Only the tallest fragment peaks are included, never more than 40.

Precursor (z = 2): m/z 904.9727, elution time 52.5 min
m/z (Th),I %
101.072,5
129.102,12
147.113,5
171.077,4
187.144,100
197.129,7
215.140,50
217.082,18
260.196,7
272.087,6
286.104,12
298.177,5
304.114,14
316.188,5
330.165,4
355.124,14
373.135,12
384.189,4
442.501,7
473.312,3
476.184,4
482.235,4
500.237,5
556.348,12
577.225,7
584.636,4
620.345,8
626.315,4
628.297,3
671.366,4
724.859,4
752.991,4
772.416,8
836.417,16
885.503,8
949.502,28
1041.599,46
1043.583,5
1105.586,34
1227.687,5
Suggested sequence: TLTDSSVGVITDM[Oxidation]NVIK
Estimated confidence: high
Close rivals: none in contention
Formula: C76H133N19O29S
Theoretical neutral mass: 1807.9237 Da
Share of listed intensity explained: 82%
Cleavages seen: 9 of 16
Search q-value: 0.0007
Measured neutral mass: 1807.931 Da
Peaks accounted for:
a2	187.144
b2	215.140
y10-CH4SO	1041.599
y10	1105.586
y8	949.502
internal-TD	217.082
y7	836.417
internal-TDS	304.114
internal-TDS-H2O	286.104
y5-CH4SO	556.348
y1-H2O	129.102
y5	620.345
y8-CH4SO	885.503
y7-CH4SO	772.416
b2-H2O	197.129
y2	260.196
b3-H2O	298.177
b3	316.188
b5-H2O	500.237
y12-CH4SO	1227.687
y1	147.113
internal-DM[Oxidation]NV	476.184
internal-LTD	330.165
y4	473.312

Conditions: Experimental condition: organism: Treponema sp. T19; material: cell pellet. Proteolysis: trypsin. The instrument used was Q Exactive.